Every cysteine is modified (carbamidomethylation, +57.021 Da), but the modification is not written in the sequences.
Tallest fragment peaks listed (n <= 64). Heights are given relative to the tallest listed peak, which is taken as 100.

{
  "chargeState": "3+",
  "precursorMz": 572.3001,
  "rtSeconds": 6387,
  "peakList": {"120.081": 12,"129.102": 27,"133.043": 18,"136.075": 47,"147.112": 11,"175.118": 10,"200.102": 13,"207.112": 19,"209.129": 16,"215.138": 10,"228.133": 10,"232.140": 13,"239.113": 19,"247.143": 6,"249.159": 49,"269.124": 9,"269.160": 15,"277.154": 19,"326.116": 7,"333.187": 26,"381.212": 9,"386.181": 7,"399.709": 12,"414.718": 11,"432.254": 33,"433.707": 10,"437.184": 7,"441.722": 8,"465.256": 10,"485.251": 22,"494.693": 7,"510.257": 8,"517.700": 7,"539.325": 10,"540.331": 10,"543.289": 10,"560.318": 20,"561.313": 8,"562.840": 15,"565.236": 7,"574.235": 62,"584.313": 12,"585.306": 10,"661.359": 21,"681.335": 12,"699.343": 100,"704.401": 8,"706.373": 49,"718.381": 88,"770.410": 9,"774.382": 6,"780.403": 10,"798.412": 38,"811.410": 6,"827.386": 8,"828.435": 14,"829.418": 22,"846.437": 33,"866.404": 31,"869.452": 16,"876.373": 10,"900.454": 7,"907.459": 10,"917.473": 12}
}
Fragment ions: y_1 +R (175.118), y_2 +G (232.140), y_3 +T (333.187), y_4 +V (432.254), y_5 +Q (560.318), y_6 +T (661.359), y_7 +G (718.381), y_8 +Q (846.437), y_9 +A (917.473), b_2 +HT (239.113), b_3 +F (386.181), b_4 +V (485.251), b_5 +V (584.313), b_6 +D (699.343), b_7 +V (798.412), b_7^2 (399.709), b_8 +A (869.452), y_5-17 (543.289), y_8-18 (828.435), y_8-17 (829.418), y_8-18^2 (414.718), y_9-17 (900.454), b_6-18 (681.335), b_7-18 (780.403), int AQ (200.102), int QV (228.133), int FV (247.143), F immonium (120.081)
Leading candidate: HTFVVDVAQGTQVTGR, confident
Elemental formula: C74H119N23O24
Monoisotopic mass: 1713.8798 Da
Precursor error: -0.8 ppm
Cleavages seen: 14 of 15
Protein match: Proliferation-associated protein 2G4 (PA2G4, Q9UQ80)
Location: 123-138
Organism: Homo sapiens
Order taken from the database: H1-T2

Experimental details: The sample derives from Homo sapiens. MS2 fragmentation method: HCD.